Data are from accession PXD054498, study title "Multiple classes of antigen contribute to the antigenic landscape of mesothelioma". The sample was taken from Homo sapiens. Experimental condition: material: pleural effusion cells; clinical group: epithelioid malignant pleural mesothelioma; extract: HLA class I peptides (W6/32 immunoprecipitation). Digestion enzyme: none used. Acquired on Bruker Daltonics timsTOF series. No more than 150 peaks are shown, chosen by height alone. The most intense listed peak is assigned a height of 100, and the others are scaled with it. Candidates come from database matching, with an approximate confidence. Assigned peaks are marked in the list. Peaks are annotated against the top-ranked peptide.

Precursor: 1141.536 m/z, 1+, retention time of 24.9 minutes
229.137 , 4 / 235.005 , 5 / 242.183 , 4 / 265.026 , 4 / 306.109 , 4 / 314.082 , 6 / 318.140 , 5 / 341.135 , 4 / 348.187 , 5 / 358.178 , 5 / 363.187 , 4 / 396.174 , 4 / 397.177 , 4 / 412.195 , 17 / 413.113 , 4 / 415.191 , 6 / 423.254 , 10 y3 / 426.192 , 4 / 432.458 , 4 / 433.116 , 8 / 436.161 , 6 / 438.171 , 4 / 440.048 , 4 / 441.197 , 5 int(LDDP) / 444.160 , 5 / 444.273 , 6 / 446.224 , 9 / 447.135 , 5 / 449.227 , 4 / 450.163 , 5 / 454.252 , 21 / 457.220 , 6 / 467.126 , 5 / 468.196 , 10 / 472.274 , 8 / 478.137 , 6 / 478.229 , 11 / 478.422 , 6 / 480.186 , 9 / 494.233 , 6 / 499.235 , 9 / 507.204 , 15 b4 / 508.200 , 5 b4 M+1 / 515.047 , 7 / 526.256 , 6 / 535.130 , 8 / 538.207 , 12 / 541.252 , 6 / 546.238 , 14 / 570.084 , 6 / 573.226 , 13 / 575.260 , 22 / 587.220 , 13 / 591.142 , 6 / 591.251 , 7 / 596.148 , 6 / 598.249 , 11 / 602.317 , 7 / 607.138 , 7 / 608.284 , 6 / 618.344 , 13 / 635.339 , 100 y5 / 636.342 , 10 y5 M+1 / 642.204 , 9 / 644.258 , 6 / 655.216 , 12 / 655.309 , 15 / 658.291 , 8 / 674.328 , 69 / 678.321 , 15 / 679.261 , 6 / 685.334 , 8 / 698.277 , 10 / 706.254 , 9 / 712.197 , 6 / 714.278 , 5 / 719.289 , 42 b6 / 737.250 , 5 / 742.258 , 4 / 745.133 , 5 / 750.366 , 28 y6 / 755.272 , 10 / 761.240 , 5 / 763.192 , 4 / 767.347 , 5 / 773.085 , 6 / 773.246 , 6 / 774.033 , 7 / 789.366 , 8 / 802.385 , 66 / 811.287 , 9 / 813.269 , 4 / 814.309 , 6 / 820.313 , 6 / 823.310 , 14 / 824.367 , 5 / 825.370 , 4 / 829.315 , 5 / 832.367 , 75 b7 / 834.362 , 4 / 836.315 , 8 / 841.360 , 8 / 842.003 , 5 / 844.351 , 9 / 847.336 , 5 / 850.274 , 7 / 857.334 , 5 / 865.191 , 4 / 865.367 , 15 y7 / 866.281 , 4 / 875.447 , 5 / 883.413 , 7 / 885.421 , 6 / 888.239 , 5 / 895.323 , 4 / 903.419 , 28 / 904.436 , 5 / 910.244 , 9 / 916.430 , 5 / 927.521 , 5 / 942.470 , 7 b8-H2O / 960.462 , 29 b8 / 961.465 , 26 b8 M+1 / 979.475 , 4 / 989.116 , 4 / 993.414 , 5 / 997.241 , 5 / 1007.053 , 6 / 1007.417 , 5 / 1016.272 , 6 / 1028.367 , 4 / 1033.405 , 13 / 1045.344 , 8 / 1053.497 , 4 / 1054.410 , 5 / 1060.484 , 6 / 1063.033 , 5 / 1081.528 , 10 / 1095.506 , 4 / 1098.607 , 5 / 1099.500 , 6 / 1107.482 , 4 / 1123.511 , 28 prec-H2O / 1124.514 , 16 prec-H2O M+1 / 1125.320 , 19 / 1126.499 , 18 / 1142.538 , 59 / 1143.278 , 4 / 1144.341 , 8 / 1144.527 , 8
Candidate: YLDDPDLKY
Match probability: 99%
Other possibilities: none in contention
Modifications: none | Chemical formula: C53H76N10O18 | Calculated mass: 1140.5339 Da | Explained intensity: 27% | Backbone bonds with an ion: 6 of 8 | Protein: DNA (cytosine-5)-methyltransferase 1 (DNMT1, P26358) | Residues: 359-367